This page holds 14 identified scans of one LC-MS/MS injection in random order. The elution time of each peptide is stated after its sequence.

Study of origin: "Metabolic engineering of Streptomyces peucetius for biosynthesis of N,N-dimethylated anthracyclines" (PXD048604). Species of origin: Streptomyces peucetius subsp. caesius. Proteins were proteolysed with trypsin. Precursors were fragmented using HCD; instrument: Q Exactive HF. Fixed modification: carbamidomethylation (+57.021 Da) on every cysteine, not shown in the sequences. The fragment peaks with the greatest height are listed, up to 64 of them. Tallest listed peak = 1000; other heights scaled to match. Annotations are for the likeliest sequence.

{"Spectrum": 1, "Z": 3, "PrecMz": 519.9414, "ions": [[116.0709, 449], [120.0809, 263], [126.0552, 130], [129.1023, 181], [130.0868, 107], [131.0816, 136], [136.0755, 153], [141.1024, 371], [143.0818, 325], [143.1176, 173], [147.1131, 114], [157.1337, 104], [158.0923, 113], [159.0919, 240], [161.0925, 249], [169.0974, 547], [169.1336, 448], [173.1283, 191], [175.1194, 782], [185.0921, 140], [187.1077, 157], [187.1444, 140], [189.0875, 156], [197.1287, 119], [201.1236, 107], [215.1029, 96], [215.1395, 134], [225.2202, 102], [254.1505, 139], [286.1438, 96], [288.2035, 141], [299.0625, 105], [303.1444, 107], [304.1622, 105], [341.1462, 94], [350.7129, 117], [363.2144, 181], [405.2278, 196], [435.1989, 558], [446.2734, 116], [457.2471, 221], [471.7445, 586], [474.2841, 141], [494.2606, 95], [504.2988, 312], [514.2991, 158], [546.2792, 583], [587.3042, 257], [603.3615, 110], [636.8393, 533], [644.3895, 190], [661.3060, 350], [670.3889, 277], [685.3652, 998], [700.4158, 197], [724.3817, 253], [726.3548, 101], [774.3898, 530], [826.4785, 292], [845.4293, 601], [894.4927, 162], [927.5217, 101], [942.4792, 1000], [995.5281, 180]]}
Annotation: 685.3652 (y11²⁺), 175.1194 (y1), 636.8393 (y10²⁺), 587.3042 (y9²⁺), 161.0925 (a2), 159.0919 (W immonium), 457.2471 (y11³⁺), 644.3895 (y5), 189.0875 (b2), 474.2841 (y3), 288.2035 (y2), 158.0923 (y1-NH3), 286.1438 (b3)
Likeliest peptide: STPVEREDGLWLR
Estimated confidence: confident
RT (min): 41.6

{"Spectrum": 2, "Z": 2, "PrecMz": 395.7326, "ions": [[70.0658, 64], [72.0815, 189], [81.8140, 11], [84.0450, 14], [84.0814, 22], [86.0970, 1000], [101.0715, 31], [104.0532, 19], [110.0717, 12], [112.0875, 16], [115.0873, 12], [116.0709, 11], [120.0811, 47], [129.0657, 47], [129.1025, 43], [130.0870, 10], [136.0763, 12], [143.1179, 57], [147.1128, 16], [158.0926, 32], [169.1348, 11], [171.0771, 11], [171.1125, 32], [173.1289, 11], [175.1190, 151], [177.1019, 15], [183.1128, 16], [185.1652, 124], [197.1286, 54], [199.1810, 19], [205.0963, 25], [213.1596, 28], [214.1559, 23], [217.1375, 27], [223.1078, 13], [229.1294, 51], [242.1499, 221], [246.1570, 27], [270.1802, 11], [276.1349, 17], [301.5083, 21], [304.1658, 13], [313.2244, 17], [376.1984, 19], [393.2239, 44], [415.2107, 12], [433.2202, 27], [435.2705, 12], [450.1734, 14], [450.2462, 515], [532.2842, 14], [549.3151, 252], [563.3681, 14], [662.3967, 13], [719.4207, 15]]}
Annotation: 86.0970 (L/I immonium), 450.2462 (y4), 549.3151 (y5), 242.1499 (b3), 72.0815 (V immonium), 175.1190 (y1), 185.1652 (int LV-CO), 143.1179 (int GL-CO), 229.1294 (y2-NH3), 129.0657 (b2), 120.0811 (F immonium), 393.2239 (y3), 171.1125 (int GL), 158.0926 (y1-NH3), 101.0715 (a2), 213.1596 (int LV), 246.1570 (y2), 433.2202 (y4-NH3), 205.0963 (int GF), 214.1559 (a3), 376.1984 (y3-NH3), 276.1349 (int GFA), 112.0875 (R-NH3 immonium), 177.1019 (int GF-CO), 719.4207 (y7), 532.2842 (y5-NH3), 662.3967 (y6), 304.1658 (int VGF), 270.1802 (int GLV)
Likeliest peptide: AGLVGFAR
Estimated confidence: confident
RT (min): 37.2

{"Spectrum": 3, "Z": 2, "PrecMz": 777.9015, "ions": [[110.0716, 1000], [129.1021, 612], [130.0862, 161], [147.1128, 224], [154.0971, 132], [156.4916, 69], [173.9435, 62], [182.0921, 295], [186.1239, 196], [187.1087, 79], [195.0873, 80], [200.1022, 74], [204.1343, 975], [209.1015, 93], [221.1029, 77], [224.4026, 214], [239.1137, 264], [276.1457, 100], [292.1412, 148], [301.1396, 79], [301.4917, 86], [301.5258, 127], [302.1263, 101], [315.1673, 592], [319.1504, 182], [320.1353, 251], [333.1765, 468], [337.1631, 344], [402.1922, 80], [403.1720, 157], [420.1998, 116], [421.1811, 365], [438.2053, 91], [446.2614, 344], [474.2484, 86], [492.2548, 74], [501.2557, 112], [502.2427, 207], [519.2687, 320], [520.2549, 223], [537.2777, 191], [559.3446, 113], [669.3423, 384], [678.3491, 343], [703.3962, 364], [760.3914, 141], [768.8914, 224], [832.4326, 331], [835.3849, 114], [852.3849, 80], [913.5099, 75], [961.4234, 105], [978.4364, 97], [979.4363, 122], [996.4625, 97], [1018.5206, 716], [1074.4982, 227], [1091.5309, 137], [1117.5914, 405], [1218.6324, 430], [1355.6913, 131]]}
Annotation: 110.0716 (H immonium), 204.1343 (y2), 1018.5206 (y9), 129.1021 (y1-H2O), 315.1673 (y3-H2O), 333.1765 (y3), 1218.6324 (y11), 1117.5914 (y10), 669.3423 (y12-H2O²⁺), 421.1811 (b4-NH3), 703.3962 (y7), 337.1631 (b3), 446.2614 (y4), 678.3491 (y12²⁺), 832.4326 (y8), 519.2687 (b5-H2O), 182.0921 (b2-H2O), 239.1137 (int HT), 320.1353 (b3-NH3), 147.1128 (y1), 768.8914 (precursor-H2O²⁺), 520.2549 (b5-NH3), 186.1239 (y2-H2O), 537.2777 (b5), 319.1504 (b3-H2O), 130.0862 (y1-NH3), 1091.5309 (b10-H2O), 1355.6913 (y12), 979.4363 (b9-NH3), 420.1998 (b4-H2O), 835.3849 (b7-NH3), 559.3446 (y5), 501.2557 (y9-NH3²⁺), 996.4625 (b9), 978.4364 (b9-H2O), 209.1015 (int AH), 438.2053 (b4), 187.1087 (y2-NH3), 221.1029 (int HT-H2O), 200.1022 (b2)
Likeliest peptide: QAHTVWEGSLLEGK
Estimated confidence: confident
RT (min): 42.8

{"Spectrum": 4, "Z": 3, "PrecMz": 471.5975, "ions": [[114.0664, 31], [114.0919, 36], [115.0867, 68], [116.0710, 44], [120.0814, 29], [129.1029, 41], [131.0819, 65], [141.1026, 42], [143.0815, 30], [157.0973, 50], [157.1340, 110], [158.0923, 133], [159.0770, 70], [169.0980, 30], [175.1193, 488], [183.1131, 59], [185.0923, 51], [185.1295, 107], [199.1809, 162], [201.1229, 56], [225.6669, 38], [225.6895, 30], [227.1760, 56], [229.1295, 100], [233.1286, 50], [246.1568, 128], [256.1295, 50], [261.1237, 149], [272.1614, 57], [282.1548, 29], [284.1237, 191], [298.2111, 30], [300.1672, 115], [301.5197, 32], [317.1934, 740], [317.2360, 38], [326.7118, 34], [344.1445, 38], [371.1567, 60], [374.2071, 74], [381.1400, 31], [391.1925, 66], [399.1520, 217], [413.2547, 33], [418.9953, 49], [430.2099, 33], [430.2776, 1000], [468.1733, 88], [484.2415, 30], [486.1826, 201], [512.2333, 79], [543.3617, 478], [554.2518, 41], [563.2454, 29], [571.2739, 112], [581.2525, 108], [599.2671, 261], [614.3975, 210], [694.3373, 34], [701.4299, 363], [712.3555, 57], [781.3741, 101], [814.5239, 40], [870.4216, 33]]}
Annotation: 430.2776 (y4), 317.1934 (y3), 175.1193 (y1), 543.3617 (y5), 701.4299 (y7), 599.2671 (b6), 399.1520 (int PADD), 614.3975 (y6), 486.1826 (b5), 284.1237 (int PAD), 199.1809 (int LL-CO), 158.0923 (y1-NH3), 246.1568 (y2), 300.1672 (y3-NH3), 571.2739 (a6), 157.1340 (int AL-CO), 581.2525 (b6-H2O), 185.1295 (int AL), 781.3741 (b8-H2O), 229.1295 (y2-NH3), 468.1733 (b5-H2O), 512.2333 (int PADDL), 159.0770 (int SA), 115.0867 (int AA-CO), 131.0819 (int SA-CO), 371.1567 (b4), 183.1131 (int LS-H2O), 272.1614 (int LSA), 712.3555 (b7), 201.1229 (int LS), 227.1760 (int LL), 185.0923 (b2), 157.0973 (a2), 256.1295 (b3), 141.1026 (int PA-CO), 344.1445 (int DDL), 694.3373 (b7-H2O), 870.4216 (b9), 413.2547 (y4-NH3), 143.0815 (int AA), 169.0980 (int PA), 298.2111 (int ALI)
Likeliest peptide: SPADDLLSALIAAR
Estimated confidence: confident
RT (min): 66.3

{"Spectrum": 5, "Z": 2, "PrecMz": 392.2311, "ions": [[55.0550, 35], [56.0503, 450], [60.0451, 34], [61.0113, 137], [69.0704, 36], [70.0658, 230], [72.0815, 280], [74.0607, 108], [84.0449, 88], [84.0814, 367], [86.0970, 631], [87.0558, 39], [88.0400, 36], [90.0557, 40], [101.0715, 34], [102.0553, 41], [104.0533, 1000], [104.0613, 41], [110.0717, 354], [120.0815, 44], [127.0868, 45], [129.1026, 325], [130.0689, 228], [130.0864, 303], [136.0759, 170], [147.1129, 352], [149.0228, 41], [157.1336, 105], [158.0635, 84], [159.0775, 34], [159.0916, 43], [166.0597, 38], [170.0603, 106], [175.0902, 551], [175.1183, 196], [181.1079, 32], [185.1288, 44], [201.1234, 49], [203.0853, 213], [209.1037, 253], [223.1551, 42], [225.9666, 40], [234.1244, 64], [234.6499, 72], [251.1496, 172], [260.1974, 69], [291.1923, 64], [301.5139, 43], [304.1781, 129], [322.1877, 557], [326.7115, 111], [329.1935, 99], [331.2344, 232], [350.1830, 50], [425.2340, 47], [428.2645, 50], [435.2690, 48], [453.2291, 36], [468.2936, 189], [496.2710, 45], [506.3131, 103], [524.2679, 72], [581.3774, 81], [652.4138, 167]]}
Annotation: 104.0533 (M immonium), 86.0970 (L/I immonium), 322.1877 (int ALH), 175.0902 (a2), 84.0814 (K-NH3 immonium), 110.0717 (H immonium), 147.1129 (y1), 129.1026 (y1-H2O), 130.0864 (y1-NH3), 209.1037 (int HA), 331.2344 (y3), 203.0853 (b2), 468.2936 (y4), 251.1496 (int LH), 652.4138 (y6), 326.7115 (y6²⁺), 157.1336 (int AL-CO), 581.3774 (y5), 524.2679 (b5), 234.6499 (y4²⁺), 260.1974 (y2), 291.1923 (y5²⁺), 435.2690 (int LHAI), 425.2340 (a4), 496.2710 (a5), 185.1288 (int AL), 223.1551 (int LH-CO), 453.2291 (b4), 181.1079 (int HA-CO)
Likeliest peptide: MALHAIK
Estimated confidence: confident
RT (min): 25.2

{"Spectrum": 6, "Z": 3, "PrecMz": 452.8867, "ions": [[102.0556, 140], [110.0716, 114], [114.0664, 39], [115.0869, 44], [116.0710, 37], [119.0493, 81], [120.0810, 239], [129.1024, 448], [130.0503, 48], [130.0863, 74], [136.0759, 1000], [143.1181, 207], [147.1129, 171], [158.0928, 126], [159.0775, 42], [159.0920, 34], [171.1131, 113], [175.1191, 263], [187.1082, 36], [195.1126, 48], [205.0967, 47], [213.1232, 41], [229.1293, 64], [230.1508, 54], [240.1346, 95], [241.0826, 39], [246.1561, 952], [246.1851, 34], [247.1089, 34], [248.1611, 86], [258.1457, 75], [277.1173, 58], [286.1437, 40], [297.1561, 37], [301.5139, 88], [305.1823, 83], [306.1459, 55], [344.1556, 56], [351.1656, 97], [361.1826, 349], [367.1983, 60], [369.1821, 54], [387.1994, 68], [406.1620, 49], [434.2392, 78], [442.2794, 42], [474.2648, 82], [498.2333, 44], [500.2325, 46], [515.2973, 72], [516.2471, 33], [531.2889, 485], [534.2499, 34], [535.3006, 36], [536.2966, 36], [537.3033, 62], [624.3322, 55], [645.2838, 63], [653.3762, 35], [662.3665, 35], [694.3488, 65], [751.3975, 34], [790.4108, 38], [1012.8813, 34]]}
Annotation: 136.0759 (Y immonium), 246.1561 (y2), 531.2889 (y5), 361.1826 (y3), 175.1191 (y1), 120.0810 (F immonium), 143.1181 (int GL-CO), 102.0556 (a1), 158.0928 (y1-NH3), 171.1131 (int GL), 240.1346 (b2-H2O), 474.2648 (y4), 258.1457 (b2), 387.1994 (b3-H2O), 694.3488 (y6), 229.1293 (y2-NH3), 645.2838 (b5-H2O), 277.1173 (int FE), 344.1556 (y3-NH3), 230.1508 (a2), 406.1620 (int FEE), 534.2499 (b4), 516.2471 (b4-H2O)
Likeliest peptide: EKFEEYGLDAR
Estimated confidence: confident
RT (min): 32.6

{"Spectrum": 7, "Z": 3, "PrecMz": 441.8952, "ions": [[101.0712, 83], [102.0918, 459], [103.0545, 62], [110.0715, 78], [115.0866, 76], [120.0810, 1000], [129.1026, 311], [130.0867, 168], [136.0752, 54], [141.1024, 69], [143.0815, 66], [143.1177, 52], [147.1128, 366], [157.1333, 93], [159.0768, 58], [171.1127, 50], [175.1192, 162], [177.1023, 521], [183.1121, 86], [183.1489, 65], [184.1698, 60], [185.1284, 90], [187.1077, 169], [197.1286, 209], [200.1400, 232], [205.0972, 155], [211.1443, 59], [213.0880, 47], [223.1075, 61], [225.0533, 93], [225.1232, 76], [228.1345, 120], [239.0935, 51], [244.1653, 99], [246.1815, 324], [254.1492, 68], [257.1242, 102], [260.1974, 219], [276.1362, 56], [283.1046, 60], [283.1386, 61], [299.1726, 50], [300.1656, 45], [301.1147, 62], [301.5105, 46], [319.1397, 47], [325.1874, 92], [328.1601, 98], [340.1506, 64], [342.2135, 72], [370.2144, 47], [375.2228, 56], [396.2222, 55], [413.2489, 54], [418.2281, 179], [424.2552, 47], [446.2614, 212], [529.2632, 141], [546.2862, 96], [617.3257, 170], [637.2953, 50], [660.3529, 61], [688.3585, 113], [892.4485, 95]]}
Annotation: 120.0810 (F immonium), 177.1023 (a2), 147.1128 (y1), 246.1815 (y2), 129.1026 (y1-H2O), 200.1400 (int NL-CO), 418.2281 (y4), 617.3257 (y6), 130.0867 (y1-NH3), 205.0972 (b2), 529.2632 (y5-NH3), 228.1345 (int NL), 688.3585 (y7), 257.1242 (int AQG), 328.1601 (int AAQG), 546.2862 (y5), 892.4485 (y9), 101.0712 (Q immonium), 115.0866 (int AA-CO), 143.0815 (int AA), 301.1147 (int QGD), 276.1362 (int GFA), 143.1177 (int LG-CO), 171.1127 (int LG), 319.1397 (b3), 300.1656 (y6-H2O²⁺)
Likeliest peptide: GFNLGFAAQGDVK
Estimated confidence: confident
RT (min): 48.4

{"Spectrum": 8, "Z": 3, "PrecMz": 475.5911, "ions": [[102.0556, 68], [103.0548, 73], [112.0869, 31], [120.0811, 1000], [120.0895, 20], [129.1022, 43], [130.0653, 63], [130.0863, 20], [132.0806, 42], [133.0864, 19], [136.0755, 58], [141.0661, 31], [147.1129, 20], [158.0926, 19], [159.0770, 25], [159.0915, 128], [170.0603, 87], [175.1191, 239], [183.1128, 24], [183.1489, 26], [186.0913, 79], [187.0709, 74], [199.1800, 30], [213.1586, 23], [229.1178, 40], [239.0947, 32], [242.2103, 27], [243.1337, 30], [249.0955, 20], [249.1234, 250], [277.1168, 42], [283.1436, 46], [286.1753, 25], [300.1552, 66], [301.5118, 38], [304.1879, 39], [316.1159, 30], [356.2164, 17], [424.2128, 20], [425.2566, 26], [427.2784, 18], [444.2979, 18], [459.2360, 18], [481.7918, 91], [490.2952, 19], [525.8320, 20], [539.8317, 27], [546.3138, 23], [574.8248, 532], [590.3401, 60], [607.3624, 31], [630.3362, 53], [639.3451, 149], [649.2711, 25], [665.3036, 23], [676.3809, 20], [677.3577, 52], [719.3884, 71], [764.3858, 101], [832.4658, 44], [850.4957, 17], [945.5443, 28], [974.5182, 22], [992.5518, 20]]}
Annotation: 120.0811 (F immonium), 574.8248 (y9²⁺), 249.1234 (a2), 175.1191 (y1), 639.3451 (y10²⁺), 481.7918 (y7²⁺), 187.0709 (int EG), 719.3884 (y5-NH3), 102.0556 (E immonium), 300.1552 (int GEL), 590.3401 (y4-NH3), 136.0755 (Y immonium), 630.3362 (y10-H2O²⁺), 832.4658 (y6-NH3), 277.1168 (b2), 304.1879 (y4²⁺), 112.0869 (R-NH3 immonium), 607.3624 (y4), 243.1337 (int EL), 316.1159 (int EGE), 945.5443 (y7-NH3), 425.2566 (y6²⁺), 159.0770 (int EG-CO), 546.3138 (y8²⁺), 158.0926 (y1-NH3), 427.2784 (y3-NH3), 444.2979 (y3), 356.2164 (int ELL)
Likeliest peptide: FEGELLEYLRR
Estimated confidence: confident
RT (min): 52.8

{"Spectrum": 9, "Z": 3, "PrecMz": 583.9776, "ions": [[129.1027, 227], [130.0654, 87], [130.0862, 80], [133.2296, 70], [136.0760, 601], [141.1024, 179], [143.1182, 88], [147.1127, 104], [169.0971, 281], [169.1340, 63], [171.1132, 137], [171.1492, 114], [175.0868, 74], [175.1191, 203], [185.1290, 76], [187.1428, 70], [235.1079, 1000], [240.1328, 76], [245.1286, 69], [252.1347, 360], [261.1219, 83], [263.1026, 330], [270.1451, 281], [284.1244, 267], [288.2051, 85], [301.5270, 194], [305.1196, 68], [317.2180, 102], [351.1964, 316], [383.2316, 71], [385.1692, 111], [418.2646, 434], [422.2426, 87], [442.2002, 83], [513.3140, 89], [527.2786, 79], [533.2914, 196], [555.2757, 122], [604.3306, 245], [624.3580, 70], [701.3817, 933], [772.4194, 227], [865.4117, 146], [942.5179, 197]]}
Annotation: 235.1079 (a2), 701.3817 (y7), 136.0760 (Y immonium), 418.2646 (y4), 252.1347 (int PAT-H2O), 263.1026 (b2), 351.1964 (y7²⁺), 270.1451 (int PAT), 169.0971 (int PA), 284.1244 (int PAD), 604.3306 (y6), 772.4194 (y8), 129.1027 (y1-H2O), 942.5179 (y10), 533.2914 (y5), 141.1024 (int PA-CO), 865.4117 (b8), 171.1132 (int LG), 555.2757 (int PADTGL), 385.1692 (int PADT), 147.1127 (y1), 317.2180 (y3), 143.1182 (int LG-CO), 261.1219 (int YP), 130.0862 (y1-NH3), 185.1290 (int LA), 240.1328 (int APA), 383.2316 (int PATL)
Likeliest peptide: DFYPATLGLAPADTGLK
Estimated confidence: confident
RT (min): 58.6

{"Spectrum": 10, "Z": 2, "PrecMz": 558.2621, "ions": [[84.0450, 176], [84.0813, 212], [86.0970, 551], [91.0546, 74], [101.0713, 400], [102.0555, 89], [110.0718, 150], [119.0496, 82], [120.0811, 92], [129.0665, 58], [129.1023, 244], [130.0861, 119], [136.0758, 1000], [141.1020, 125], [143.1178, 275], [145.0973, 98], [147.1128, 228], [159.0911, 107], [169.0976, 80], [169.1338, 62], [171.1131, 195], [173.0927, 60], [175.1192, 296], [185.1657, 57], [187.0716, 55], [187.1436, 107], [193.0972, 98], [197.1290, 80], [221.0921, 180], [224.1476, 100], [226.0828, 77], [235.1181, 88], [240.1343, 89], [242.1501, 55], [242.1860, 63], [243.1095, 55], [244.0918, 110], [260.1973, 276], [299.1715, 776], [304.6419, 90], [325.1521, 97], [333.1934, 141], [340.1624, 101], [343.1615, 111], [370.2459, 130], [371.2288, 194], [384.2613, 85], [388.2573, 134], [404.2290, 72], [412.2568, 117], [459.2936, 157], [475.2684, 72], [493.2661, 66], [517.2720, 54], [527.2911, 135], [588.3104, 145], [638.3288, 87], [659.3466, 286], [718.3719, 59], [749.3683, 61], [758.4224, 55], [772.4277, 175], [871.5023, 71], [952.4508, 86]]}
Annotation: 136.0758 (Y immonium), 101.0713 (Q immonium), 129.1023 (y1-H2O), 147.1128 (y1), 84.0813 (K-NH3 immonium), 221.0921 (b2), 84.0450 (E-H2O immonium), 333.1934 (y2), 130.0861 (y1-NH3), 159.0911 (W immonium), 193.0972 (a2), 102.0555 (E immonium), 638.3288 (y5), 952.4508 (y8), 404.2290 (y3), 475.2684 (y4), 749.3683 (y6-NH3)
Likeliest peptide: YGEQYAAWK
Estimated confidence: confident
RT (min): 34.1

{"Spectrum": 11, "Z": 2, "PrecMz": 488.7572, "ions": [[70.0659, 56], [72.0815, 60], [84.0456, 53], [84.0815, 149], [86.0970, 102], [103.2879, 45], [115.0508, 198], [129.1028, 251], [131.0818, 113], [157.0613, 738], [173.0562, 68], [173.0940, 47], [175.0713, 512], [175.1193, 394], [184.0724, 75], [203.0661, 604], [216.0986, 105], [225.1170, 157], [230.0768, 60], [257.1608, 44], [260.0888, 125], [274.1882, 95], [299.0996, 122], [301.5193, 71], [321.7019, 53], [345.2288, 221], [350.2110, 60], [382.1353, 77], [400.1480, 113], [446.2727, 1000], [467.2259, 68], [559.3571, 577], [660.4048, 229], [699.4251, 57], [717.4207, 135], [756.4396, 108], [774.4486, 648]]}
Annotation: 446.2727 (y4), 774.4486 (y8), 203.0661 (b2), 559.3571 (y5), 175.0713 (a2), 175.1193 (y1), 660.4048 (y6), 345.2288 (y3), 115.0508 (int GG), 717.4207 (y7), 260.0888 (b3), 299.0996 (b4-H2O), 400.1480 (b5-H2O), 756.4396 (y8-H2O), 216.0986 (int GGT), 86.0970 (L/I immonium), 274.1882 (y2), 173.0562 (int DG), 230.0768 (int DGG), 72.0815 (V immonium), 350.2110 (y7-H2O²⁺), 321.7019 (y6-H2O²⁺), 173.0940 (int TA), 257.1608 (y2-NH3)
Likeliest peptide: SDGGTLTAVR
Estimated confidence: confident
RT (min): 24.5

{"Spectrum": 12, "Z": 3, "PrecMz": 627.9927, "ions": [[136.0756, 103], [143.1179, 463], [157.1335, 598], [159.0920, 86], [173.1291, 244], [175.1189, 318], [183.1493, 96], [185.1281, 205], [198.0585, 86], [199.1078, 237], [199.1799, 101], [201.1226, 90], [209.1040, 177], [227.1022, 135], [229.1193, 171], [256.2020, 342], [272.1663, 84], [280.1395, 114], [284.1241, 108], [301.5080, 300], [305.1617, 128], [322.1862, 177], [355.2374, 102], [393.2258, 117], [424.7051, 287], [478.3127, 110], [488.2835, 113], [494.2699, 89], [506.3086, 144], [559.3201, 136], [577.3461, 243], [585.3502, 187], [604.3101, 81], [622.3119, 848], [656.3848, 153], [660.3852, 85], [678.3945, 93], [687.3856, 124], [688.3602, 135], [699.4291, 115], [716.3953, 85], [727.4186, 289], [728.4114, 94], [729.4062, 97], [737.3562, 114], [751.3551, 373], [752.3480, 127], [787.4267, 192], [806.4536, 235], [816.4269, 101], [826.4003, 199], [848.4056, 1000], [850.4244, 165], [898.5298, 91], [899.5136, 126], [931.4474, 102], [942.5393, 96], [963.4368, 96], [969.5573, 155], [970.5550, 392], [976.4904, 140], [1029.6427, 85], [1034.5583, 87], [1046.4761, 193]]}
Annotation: 848.4056 (y7), 622.3119 (y5), 157.1335 (a2), 751.3551 (y6), 175.1189 (y1), 424.7051 (y7²⁺), 577.3461 (b6), 199.1078 (int PE-CO), 806.4536 (b8), 185.1281 (b2), 322.1862 (y2), 209.1040 (int AH), 229.1193 (int ID), 506.3086 (b5), 227.1022 (int PE), 305.1617 (y2-NH3), 393.2258 (int IAHA), 280.1395 (int AHA), 478.3127 (a5), 284.1241 (int PEG), 963.4368 (y8), 678.3945 (b7), 201.1226 (int ID-CO), 1034.5583 (b10), 159.0920 (W immonium), 660.3852 (b7-H2O), 604.3101 (y16³⁺)
Likeliest peptide: ALIAHATQIDPEGGWFR
Estimated confidence: confident
RT (min): 51.6

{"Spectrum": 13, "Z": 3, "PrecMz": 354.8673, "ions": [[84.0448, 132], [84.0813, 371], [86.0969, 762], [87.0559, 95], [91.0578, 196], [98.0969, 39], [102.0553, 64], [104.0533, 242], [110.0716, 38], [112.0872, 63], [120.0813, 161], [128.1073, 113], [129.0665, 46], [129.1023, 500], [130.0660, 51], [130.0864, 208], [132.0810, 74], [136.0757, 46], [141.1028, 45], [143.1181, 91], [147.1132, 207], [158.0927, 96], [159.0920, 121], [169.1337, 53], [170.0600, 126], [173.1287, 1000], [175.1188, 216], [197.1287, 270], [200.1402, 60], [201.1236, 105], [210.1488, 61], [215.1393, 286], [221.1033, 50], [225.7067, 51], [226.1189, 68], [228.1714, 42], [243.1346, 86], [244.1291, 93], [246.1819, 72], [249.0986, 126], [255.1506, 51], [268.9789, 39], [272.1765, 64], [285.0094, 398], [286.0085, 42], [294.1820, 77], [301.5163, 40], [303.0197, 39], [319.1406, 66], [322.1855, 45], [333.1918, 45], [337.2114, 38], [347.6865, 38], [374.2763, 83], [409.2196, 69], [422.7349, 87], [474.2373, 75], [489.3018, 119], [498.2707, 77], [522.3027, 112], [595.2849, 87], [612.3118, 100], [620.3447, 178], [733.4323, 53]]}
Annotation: 173.1287 (a2), 86.0969 (L/I immonium), 129.1023 (y1-H2O), 84.0813 (K-NH3 immonium), 104.0533 (M immonium), 130.0864 (y1-NH3), 147.1132 (y1), 620.3447 (y5), 84.0448 (E-H2O immonium), 489.3018 (y4), 201.1236 (b2), 422.7349 (y7-H2O²⁺), 374.2763 (y3), 474.2373 (int MDKV), 246.1819 (y2), 102.0553 (E immonium), 733.4323 (y6), 228.1714 (y2-H2O)
Likeliest peptide: SIELMDKVK
Estimated confidence: confident
RT (min): 33.9

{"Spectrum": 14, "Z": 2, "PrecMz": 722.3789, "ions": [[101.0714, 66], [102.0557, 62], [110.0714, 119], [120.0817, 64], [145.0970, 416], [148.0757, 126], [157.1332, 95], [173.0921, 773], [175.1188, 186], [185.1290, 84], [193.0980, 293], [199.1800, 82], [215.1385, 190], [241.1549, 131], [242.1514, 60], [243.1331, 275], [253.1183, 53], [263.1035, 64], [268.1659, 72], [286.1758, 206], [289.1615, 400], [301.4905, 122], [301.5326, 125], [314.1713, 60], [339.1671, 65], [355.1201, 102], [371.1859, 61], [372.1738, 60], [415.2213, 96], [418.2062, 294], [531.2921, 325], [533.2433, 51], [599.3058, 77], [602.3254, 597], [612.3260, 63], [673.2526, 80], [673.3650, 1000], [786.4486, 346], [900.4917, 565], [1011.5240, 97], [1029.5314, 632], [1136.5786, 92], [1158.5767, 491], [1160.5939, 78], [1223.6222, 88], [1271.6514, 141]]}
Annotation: 673.3650 (y7), 173.0921 (b2), 1029.5314 (y10), 602.3254 (y6), 900.4917 (y9), 1158.5767 (y11), 145.0970 (a2), 289.1615 (y3), 786.4486 (y8), 531.2921 (y5), 418.2062 (y4), 243.1331 (int LE), 286.1758 (b3), 215.1385 (int LE-CO), 175.1188 (y1), 1271.6514 (y12), 1011.5240 (y10-H2O), 415.2213 (b4), 157.1332 (int AL-CO), 185.1290 (int AL), 268.1659 (b3-H2O), 102.0557 (E immonium), 372.1738 (int LEE), 314.1713 (int ALE)
Likeliest peptide: TALEENLAAIEGGR
Estimated confidence: fairly confident
Other candidates: TALEENLAALEGGR - doubtful
RT (min): 46.4